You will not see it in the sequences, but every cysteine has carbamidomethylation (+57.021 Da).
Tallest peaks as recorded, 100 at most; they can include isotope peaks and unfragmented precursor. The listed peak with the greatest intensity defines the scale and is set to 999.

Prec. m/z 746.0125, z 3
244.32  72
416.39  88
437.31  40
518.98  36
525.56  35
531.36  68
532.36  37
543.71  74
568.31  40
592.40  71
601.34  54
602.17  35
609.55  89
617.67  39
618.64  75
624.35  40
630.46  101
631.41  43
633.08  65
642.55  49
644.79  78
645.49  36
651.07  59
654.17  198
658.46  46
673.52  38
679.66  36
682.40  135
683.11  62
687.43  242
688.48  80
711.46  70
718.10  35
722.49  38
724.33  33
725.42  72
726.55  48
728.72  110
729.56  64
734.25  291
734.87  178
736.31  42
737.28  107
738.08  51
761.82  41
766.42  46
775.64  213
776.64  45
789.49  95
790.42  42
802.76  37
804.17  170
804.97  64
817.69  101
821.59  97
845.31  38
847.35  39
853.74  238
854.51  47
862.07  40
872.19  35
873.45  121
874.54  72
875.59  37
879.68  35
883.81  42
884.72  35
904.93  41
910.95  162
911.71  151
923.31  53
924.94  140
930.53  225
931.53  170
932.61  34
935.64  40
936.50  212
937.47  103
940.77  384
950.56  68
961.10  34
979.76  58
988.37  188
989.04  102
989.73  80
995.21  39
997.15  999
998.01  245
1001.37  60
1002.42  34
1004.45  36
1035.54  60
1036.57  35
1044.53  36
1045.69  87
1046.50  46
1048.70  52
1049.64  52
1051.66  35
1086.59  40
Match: QPVEMGTQNTDVDYDWIPK
Estimated probability: 99%
Modifications: none
Calculated monoisotopic mass: 2235.0154 Da
Precursor error: +0.1 ppm
Observed mass: 2235.016 Da
Order taken from the database: Q1-T10, D15-W16, P18-K19
What each peak is:
* 658.46 = y5
* 821.59 = y6
* 936.50 = y7
* 937.47 = y7 M+1
* 940.77 = b16^2
* 997.15 = b17^2
* 1035.54 = y8
* 1036.57 = y8 M+1
* 1045.69 = b18^2 or y18-H2O^2
* 1086.59 = b10

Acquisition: Sampled organism(s): Magallana gigas. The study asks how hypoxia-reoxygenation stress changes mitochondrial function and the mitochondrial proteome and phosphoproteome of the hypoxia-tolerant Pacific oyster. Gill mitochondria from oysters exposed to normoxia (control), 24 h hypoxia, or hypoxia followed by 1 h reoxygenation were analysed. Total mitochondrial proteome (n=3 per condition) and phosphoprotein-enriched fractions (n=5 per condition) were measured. Sample details: material: gill mitochondria; extract: phosphoprotein-enriched mitochondrial proteins. Digestion of the proteins employed trypsin. Fragment tolerance: 0.5 m/z.